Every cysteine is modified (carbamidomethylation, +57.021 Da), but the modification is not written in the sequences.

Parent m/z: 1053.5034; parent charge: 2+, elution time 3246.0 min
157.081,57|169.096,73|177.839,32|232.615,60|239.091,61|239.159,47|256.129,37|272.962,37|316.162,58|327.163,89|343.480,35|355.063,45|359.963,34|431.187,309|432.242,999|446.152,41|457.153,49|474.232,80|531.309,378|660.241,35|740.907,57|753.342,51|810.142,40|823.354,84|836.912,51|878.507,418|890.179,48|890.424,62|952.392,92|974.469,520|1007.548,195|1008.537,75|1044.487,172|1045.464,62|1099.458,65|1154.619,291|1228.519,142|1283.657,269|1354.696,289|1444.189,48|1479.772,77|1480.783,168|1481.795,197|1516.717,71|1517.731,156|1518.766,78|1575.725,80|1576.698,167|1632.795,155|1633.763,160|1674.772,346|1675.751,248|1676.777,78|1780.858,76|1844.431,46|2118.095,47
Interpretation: ASPAFDYAEFEPHIVPSTK
Probability: 99%
Molecular formula: C98H140N22O30; Mass error: -8.7 ppm; Intensity explained: 67%; Backbone bonds with an ion: 11 of 18; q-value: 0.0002; Protein: Surfeit locus protein 2 (SURF2, Q15527); Taxon: Homo sapiens; Measured neutral mass: 2104.992 Da; Order taken from the database: A1-S2, D6-Y7, P12-I14, P16-K19
Peak labels:
169.096  internal-PA
256.129  b3
316.162  internal-PAF
327.163  b4
431.187  internal-PAFD
432.242  y4
474.232  b5
531.309  y5
823.354  b8
878.507  y8
890.424  y15 2+
952.392  b9
974.469  y17 2+
1007.548  y9
1044.487  p-H2O 2+
1099.458  b10
1154.619  y10
1228.519  b11
1283.657  y11
1354.696  y12
1575.725  b14
1632.795  y14
1674.772  b15

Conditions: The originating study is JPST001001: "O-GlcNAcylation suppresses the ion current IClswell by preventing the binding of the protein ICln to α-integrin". In terms of species, the sample is from Homo sapiens. The study asks how O-GlcNAcylation of the protein ICln controls the swelling-activated chloride current IClswell and regulatory volume decrease in a human renal cell line. ICln was immunoprecipitated and the gel band analysed by mass spectrometry to find O-GlcNAcylated residues. The deposit holds a single immunoprecipitate band and its identification result. Digestion was done with trypsin. For these measurements the instrument was Q Exactive.